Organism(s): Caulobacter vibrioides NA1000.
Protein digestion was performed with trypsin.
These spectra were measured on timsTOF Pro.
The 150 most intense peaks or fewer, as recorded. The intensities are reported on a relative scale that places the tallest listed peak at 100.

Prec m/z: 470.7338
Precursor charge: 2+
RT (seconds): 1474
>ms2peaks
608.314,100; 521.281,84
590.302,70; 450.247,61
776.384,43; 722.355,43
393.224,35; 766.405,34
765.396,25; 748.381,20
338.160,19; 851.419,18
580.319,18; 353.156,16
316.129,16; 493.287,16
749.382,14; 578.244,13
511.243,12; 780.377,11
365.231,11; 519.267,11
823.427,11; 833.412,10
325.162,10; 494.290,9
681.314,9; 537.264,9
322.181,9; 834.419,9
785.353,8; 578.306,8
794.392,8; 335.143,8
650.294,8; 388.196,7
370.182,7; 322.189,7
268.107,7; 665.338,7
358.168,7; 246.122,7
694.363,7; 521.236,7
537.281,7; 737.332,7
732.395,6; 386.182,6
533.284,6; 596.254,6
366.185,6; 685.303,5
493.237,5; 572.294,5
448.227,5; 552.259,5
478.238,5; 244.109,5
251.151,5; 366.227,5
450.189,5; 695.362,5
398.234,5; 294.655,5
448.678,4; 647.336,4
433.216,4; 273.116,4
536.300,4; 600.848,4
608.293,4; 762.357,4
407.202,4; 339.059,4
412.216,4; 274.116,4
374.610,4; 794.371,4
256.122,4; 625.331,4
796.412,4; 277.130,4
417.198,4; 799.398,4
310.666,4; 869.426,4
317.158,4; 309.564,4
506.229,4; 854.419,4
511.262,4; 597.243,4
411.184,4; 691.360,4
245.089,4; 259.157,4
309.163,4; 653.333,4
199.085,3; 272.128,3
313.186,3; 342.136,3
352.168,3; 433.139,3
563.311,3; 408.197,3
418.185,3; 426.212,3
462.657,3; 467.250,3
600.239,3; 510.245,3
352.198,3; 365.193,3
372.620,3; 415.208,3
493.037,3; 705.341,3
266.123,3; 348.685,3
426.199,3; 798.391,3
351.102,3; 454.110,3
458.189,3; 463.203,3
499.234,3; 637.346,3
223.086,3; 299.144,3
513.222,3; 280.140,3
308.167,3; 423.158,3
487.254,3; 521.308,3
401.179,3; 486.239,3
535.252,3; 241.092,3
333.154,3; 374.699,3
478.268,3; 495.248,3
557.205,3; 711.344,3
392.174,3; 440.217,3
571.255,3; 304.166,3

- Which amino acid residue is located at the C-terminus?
  Alanine [A].

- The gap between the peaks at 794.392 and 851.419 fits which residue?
  Taking the difference yields 57.027, in agreement with glycine (G), residue mass 57.021.

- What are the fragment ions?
  m/z 244.109: internal-WG
m/z 251.151: internal-IH
m/z 266.123: internal-HGA
m/z 322.189: internal-AIH
m/z 333.154: y3
m/z 353.156: internal-HGAS
m/z 365.231: a4
m/z 393.224: b4
m/z 426.212: b9++
m/z 450.247: b5
m/z 493.287: a6
m/z 494.290: a6 13C
m/z 521.281: b6
m/z 580.319: a7
m/z 590.302: b7-H2O
m/z 608.314: b7
m/z 685.303: y7
m/z 776.384: b8-H2O
m/z 780.377: y8-H2O
m/z 794.392: b8
m/z 798.391: y8
m/z 833.412: b9-H2O
m/z 834.419: b9-H2O 13C
m/z 851.419: b9
m/z 869.426: y9

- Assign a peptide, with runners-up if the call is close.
  AAIHGASWGA
Confidence in the match: near certain, 99%

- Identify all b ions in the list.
  b4, b5, b6, b7, b8 and b9.